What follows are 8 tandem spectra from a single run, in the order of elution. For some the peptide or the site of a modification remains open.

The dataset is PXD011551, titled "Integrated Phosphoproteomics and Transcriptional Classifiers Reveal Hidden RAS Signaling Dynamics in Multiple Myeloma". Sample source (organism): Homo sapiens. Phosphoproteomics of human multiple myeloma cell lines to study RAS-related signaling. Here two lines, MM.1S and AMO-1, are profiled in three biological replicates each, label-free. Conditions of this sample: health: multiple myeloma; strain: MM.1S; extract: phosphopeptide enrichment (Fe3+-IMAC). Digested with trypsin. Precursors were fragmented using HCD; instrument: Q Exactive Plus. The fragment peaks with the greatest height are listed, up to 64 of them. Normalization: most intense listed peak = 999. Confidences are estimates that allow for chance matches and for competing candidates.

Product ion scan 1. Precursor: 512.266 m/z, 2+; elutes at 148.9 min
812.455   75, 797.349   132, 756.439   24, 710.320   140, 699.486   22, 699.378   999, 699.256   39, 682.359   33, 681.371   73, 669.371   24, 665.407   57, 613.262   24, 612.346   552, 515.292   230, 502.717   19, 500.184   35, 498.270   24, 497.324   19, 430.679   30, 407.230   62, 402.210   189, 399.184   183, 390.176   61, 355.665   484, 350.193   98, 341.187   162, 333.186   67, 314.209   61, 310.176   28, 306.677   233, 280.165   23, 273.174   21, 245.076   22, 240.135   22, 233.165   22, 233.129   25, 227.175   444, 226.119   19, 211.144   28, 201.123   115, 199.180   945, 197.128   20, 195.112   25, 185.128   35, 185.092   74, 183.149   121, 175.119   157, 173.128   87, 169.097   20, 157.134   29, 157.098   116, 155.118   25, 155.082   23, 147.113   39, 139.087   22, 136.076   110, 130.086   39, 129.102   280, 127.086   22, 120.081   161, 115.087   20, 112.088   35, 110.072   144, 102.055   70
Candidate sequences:
1. LLSPLS(ph)SAR (confidence 95%)
Mods: phosphorylation on S6; Cleavages seen: 6 of 8; Protein: Isoform 2 of Ribonucleoprotein PTB-binding 1 (RAVER1, Q8IY67-2); Order not shown by the fragments: S7-A8
Fragment annotation: 112.088 [R-NH3 immonium] | 157.098 [internal SP-CO] | 173.128 [internal LS-CO] | 175.119 [y1+] | 183.149 [internal PL-CO] | 185.092 [internal SP] | 199.180 [a2+] | 201.123 [internal LS] | 211.144 [internal PL] | 227.175 [b2+] | 306.677 [y6-H3PO4++] | 314.209 [b3+] | 333.186 [y3+] | 350.193 [y7-H3PO4++] | 355.665 [y6++] | 390.176 [y7-H2O++] | 399.184 [y7++] | 402.210 [y4-H3PO4+] | 500.184 [y4+] | 515.292 [y5-H3PO4+] | 612.346 [y6-H3PO4+] | 613.262 [y5+] | 699.378 [y7-H3PO4+] | 710.320 [y6+] | 797.349 [y7+] | 812.455 [y8-H3PO4+]

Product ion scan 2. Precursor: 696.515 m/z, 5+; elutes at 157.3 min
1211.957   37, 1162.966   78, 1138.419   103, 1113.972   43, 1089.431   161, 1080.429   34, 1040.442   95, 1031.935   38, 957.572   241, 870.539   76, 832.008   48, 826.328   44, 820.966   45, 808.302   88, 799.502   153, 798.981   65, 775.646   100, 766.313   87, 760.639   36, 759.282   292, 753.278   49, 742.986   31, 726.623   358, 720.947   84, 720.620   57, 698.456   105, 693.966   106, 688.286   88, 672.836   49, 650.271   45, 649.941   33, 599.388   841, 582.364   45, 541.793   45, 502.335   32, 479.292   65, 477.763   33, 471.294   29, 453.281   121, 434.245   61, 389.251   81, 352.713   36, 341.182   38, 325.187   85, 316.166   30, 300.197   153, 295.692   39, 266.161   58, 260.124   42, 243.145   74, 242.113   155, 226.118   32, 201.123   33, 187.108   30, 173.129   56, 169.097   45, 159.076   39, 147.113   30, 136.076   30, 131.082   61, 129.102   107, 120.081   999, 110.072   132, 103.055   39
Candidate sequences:
1. HKKPVNYSQFDHS(ph)DS(ph)DDDFVSATVPLNKK (confidence 98%)
Mods: phosphorylation on S13 and phosphorylation on S15; Cleavages seen: 18 of 28; Protein: RAD51-associated protein 1 (RAD51AP1, Q96B01); Order not shown by the fragments: H1-K2, K3-V5, F10-D11, H12-D17, N27-K28
Fragment annotation: 110.072 [H immonium] | 120.081 [F immonium] | 129.102 [y1-H2O+] | 131.082 [internal SA-CO] | 136.076 [Y immonium] | 147.113 [y1+] | 159.076 [internal SA] | 169.097 [internal VS-H2O] | 173.129 [internal TV-CO] | 187.108 [internal VS] | 201.123 [internal TV] | 242.113 [internal SAT-H2O] | 243.145 [internal NK] | 260.124 [internal SAT] | 266.161 [b2+] | 295.692 [b5++] | 300.197 [y5++] | 325.187 [internal PLN] | 352.713 [b6++] | 389.251 [y3+] | 434.245 [b7++] | 453.281 [internal PLNK] | 477.763 [b8++] | 479.292 [y9++] | 502.335 [y4+] | 541.793 [b9++] | 582.364 [y5-NH3+] | 599.388 [y5+] | 672.836 [b11++] | 698.456 [y6+] | 720.947 [b17+++] | 759.282 [b18+++] | 799.502 [y7+] | 808.302 [b19+++] | 870.539 [y8+] | 957.572 [y9+] | 1089.431 [b18-H3PO4++] | 1138.419 [b18++] | 1162.966 [b19-H3PO4++] | 1211.957 [b19++]

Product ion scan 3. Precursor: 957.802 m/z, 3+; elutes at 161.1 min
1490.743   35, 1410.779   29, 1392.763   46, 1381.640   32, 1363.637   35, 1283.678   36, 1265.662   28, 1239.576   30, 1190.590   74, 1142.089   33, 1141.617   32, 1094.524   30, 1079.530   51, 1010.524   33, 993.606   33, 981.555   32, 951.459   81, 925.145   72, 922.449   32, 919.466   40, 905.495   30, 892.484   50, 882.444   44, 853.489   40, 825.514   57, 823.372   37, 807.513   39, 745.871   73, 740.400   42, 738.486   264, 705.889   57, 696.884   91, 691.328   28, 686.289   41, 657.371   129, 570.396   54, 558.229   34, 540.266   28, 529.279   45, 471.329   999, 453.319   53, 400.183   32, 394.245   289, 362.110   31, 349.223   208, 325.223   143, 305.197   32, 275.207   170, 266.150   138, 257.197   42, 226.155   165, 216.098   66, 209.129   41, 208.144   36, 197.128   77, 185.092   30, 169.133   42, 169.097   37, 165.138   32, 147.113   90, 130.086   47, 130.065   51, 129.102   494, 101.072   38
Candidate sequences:
1. KPPAPPS(ph)PVQSQSPSTNWS(ph)PAVPVKK (confidence 45%)
2. KPPAPPS(ph)PVQSQSPS(ph)TNWSPAVPVKK (confidence 35%)
3. KPPAPPS(ph)PVQSQSPST(ph)NWSPAVPVKK (confidence 20%)
Protein: Serine/arginine repetitive matrix protein 1 (SRRM1, Q8IYB3)
Fragment annotation for the first candidate: 101.072 [Q immonium] | 129.102 [y1-H2O+] | 130.086 [y1-NH3+] | 147.113 [y1+] | 169.097 [internal PA] | 169.133 [internal PV-CO] | 185.092 [internal SP] | 197.128 [internal PV] | 208.144 [b2-H2O+] | 209.129 [b2-NH3+] | 216.098 [internal QS] | 226.155 [b2+] | 257.197 [y2-H2O+] | 266.150 [internal PPA] | 275.207 [y2+] | 305.197 [b3-H2O+] | 325.223 [internal PVK] | 362.110 [internal PPS(ph)] | 394.245 [b4+] | 400.183 [internal SQSP] | 453.319 [y4-H2O+] | 471.329 [y4+] | 540.266 [b10++] | 558.229 [internal PPS(ph)PV] | 570.396 [y5+] | 657.371 [b7-H3PO4+] | 686.289 [internal PPS(ph)PVQ] | 691.328 [b13++] | 696.884 [y13-H3PO4++] | 738.486 [y7+] | 740.400 [y14-H3PO4++] | 745.871 [y13++] | 807.513 [y8-H3PO4+] | 853.489 [b9-H3PO4+] | 925.145 [parent-H3PO4+++] | 981.555 [b10-H3PO4+] | 1079.530 [b10+] | 1190.590 [y22-H3PO4++] | 1239.576 [y22++] | 1283.678 [b13-H3PO4+] | 1363.637 [b13-H2O+] | 1381.640 [b13+] | 1392.763 [y13-H3PO4+] | 1490.743 [y13+]

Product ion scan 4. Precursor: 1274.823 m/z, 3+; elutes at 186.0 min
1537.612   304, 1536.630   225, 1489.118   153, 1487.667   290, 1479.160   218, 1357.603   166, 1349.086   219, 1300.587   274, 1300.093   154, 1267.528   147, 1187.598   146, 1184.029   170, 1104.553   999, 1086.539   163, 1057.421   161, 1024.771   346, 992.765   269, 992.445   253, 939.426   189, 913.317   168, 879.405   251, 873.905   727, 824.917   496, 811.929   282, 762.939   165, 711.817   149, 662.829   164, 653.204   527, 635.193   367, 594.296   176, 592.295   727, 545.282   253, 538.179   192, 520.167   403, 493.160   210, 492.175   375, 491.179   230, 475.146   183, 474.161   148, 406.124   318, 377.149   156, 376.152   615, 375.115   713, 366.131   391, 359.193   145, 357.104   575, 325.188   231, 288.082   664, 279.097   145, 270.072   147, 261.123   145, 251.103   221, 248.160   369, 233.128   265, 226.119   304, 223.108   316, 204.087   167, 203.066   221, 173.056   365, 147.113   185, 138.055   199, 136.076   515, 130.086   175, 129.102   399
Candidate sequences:
1. DGDSYDPYDFS(ph)DTEEEMPQVHT(ph)PKTADSQETK (confidence 65%)
2. DGDSYDPYDFSDT(ph)EEEMPQVHT(ph)PKTADSQETK (confidence 30%)
Protein: DNA replication licensing factor MCM3 (MCM3, P25205)
Fragment annotation for the first candidate: 129.102 [y1-H2O+] | 130.086 [y1-NH3+] | 136.076 [Y immonium] | 147.113 [y1+] | 173.056 [b2+] | 203.066 [internal DS] | 223.108 [internal SY-CO] | 226.119 [internal PQ] | 233.128 [internal PY-CO] | 248.160 [y2+] | 251.103 [internal SY] | 261.123 [internal PY] | 270.072 [b3-H2O+] | 279.097 [internal YD] | 288.082 [b3+] | 325.188 [internal PQV] | 357.104 [b4-H2O+] | 359.193 [y3-H2O+] | 366.131 [internal DSY] | 375.115 [b4+] | 376.152 [internal YDP] | 491.179 [internal DPYD] | 520.167 [b5-H2O+] | 538.179 [b5+] | 592.295 [y5+] | 594.296 [y11-H3PO4++] | 635.193 [b6-H2O+] | 653.204 [b6+] | 662.829 [y12-H3PO4++] | 711.817 [y12++] | 824.917 [y15-H3PO4++] | 873.905 [y15++] | 879.405 [y8+] | 913.317 [b8+] | 939.426 [y16++] | 1086.539 [y10-H2O+] | 1104.553 [y10+] | 1187.598 [y11-H3PO4+]

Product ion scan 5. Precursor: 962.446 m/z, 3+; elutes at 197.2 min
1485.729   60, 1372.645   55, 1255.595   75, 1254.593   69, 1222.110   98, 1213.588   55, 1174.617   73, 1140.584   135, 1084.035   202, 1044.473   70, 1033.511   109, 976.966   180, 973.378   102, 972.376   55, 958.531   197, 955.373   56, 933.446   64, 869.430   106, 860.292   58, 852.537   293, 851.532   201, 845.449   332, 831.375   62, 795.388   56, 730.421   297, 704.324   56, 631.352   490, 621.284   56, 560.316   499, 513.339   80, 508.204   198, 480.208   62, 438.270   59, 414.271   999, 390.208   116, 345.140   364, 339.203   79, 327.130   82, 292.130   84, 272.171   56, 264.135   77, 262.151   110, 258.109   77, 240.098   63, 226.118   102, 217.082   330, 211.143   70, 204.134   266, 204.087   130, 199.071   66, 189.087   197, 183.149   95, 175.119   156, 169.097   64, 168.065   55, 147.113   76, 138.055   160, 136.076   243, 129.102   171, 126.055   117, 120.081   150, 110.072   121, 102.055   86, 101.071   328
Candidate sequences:
1. SEQYLTLSGAHDLS(ph)ESELDVAGLQSR (confidence 80%)
2. SEQYLTLSGAHDLSES(ph)ELDVAGLQSR (confidence 20%)
Protein: Rho GTPase-activating protein 6 (ARHGAP6, O43182)
Fragment annotation for the first candidate: 101.071 [Q immonium] | 102.055 [E immonium] | 110.072 [H immonium] | 136.076 [Y immonium] | 175.119 [y1+] | 189.087 [a2+] | 199.071 [b2-H2O+] | 217.082 [b2+] | 240.098 [internal EQ-H2O] | 258.109 [internal EQ] | 262.151 [y2+] | 264.135 [internal QY-CO] | 292.130 [internal QY] | 327.130 [b3-H2O+] | 345.140 [b3+] | 390.208 [y3+] | 480.208 [a4+] | 508.204 [b4+] | 560.316 [y5+] | 621.284 [b5+] | 631.352 [y6+] | 704.324 [b6-H2O+] | 730.421 [y7+] | 845.449 [y8+] | 869.430 [y16-H3PO4++] | 933.446 [y18-H3PO4++] | 958.531 [y9+] | 976.966 [y19-H3PO4++] | 1033.511 [y20-H3PO4++] | 1084.035 [y21-H3PO4++] | 1140.584 [y22-H3PO4++] | 1174.617 [y11+] | 1222.110 [y23-H3PO4++]

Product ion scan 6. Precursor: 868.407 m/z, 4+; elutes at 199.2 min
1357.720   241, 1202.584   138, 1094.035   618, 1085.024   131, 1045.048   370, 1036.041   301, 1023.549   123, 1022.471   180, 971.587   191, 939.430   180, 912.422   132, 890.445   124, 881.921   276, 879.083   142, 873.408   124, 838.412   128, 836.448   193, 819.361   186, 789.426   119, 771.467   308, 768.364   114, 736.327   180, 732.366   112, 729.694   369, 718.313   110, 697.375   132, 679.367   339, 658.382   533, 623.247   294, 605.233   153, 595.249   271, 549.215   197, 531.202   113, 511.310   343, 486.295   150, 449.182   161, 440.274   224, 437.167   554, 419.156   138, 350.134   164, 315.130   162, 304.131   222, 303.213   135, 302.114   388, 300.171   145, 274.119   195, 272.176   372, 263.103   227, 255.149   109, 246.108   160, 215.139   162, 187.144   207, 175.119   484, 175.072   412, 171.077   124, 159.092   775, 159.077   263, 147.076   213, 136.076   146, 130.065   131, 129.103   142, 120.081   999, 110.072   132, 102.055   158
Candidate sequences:
1. SSFDWLTGSSTDPLVDHTS(ph)PSSDSLLFAHKR (confidence 85%)
2. SSFDWLTGSSTDPLVDHT(ph)SPSSDSLLFAHKR (confidence 10%)
Mods: phosphorylation on S19; Cleavages seen: 15 of 30; Protein: DNA-dependent protein kinase catalytic subunit (PRKDC, P78527); Order not shown by the fragments: F3-D4, T7-D12, P13-V15, H17-S19, P20-D23, S24-L25
Fragment annotation for the first candidate: 110.072 [H immonium] | 120.081 [F immonium] | 147.076 [a2+] | 159.077 [internal TG] | 159.092 [W immonium] | 175.072 [b2+] | 175.119 [y1+] | 187.144 [internal LT-CO] | 215.139 [internal LT] | 246.108 [internal TGS] | 263.103 [internal FD] | 272.176 [internal WL-CO] | 274.119 [internal DW-CO] | 300.171 [internal WL] | 302.114 [internal DW] | 303.213 [y2+] | 304.131 [b3-H2O+] | 350.134 [internal SFD] | 419.156 [b4-H2O+] | 437.167 [b4+] | 440.274 [y3+] | 449.182 [internal FDW] | 486.295 [y8++] | 511.310 [y4+] | 595.249 [a5+] | 605.233 [b5-H2O+] | 623.247 [b5+] | 658.382 [y5+] | 679.367 [y12++] | 718.313 [b6-H2O+] | 729.694 [y19+++] | 736.327 [b6+] | 771.467 [y6+] | 819.361 [b7-H2O+] | 873.408 [y15-NH3++] | 881.921 [y15++] | 890.445 [y16-H3PO4++] | 912.422 [y25+++] | 939.430 [y16++] | 971.587 [y8+] | 1045.048 [y19-H3PO4++] | 1085.024 [y19-H2O++] | 1094.035 [y19++] | 1357.720 [y12+]

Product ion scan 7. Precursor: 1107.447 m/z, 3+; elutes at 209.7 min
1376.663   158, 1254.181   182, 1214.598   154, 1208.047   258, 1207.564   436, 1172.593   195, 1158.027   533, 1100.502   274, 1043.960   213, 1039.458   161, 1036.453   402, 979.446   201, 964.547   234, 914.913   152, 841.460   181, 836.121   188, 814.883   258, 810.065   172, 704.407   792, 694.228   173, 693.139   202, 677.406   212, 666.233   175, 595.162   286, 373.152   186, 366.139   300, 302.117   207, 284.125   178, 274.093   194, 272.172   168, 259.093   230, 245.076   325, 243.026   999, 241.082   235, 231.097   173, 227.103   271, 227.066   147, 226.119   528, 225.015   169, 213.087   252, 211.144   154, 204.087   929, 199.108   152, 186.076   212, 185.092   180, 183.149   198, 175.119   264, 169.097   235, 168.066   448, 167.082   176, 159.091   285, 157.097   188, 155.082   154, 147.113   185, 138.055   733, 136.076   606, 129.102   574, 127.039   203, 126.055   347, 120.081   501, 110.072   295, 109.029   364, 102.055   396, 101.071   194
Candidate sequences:
1. QDS(ph)DS(ph)DVVDIEEAEHDFMGEAHPVVFSR (confidence 90%)
Mods: phosphorylation on S3 and phosphorylation on S5; Cleavages seen: 11 of 27; Protein: Calmodulin-regulated spectrin-associated protein 1 (CAMSAP1, Q5T5Y3); Order not shown by the fragments: Q1-V7, A13-E14, H15-D16, F17-A21, P23-S27
Fragment annotation: 101.071 [a1+] | 102.055 [E immonium] | 110.072 [H immonium] | 120.081 [F immonium] | 175.119 [y1+] | 227.066 [b2-NH3+] | 704.407 [y6+] | 814.883 [y14++] | 841.460 [y7+] | 914.913 [y16++] | 979.446 [y17++] | 1043.960 [y18++] | 1100.502 [y19++] | 1158.027 [y20++] | 1207.564 [y21++] | 1376.663 [y12+]

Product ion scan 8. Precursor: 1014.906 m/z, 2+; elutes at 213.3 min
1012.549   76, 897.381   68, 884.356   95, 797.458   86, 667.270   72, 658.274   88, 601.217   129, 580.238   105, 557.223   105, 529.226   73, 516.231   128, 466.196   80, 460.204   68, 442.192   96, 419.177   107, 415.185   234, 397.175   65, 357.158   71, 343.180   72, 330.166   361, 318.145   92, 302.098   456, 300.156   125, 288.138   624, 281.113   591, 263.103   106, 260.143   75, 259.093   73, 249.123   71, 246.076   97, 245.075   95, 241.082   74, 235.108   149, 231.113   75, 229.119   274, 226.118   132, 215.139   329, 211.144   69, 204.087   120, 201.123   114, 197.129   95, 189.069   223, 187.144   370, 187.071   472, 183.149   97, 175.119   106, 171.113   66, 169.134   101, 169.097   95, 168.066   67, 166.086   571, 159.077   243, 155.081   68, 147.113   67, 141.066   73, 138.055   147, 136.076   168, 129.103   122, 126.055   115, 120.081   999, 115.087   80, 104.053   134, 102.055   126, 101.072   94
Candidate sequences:
1. MGVMSS(ph)PTENSFTLDADF (confidence 55%)
2. MGVMSSPT(ph)ENSFTLDADF (confidence 10%)
3. MGVMSSPTENS(ph)FTLDADF (confidence 10%)
4. MGVMS(ph)SPTENSFTLDADF (confidence 5%)
Protein: Ribonucleoside-diphosphate reductase subunit M2 (RRM2, P31350)
Fragment annotation for the first candidate: 102.055 [E immonium] | 104.053 [M immonium] | 120.081 [F immonium] | 166.086 [y1+] | 189.069 [b2+] | 260.143 [a3+] | 263.103 [y2-H2O+] | 281.113 [y2+] | 288.138 [b3+] | 300.156 [internal LDA] | 302.098 [internal DAD] | 330.166 [internal TLD] | 415.185 [internal LDAD] | 419.177 [b4+] | 442.192 [internal PTEN] | 529.226 [internal PTENS]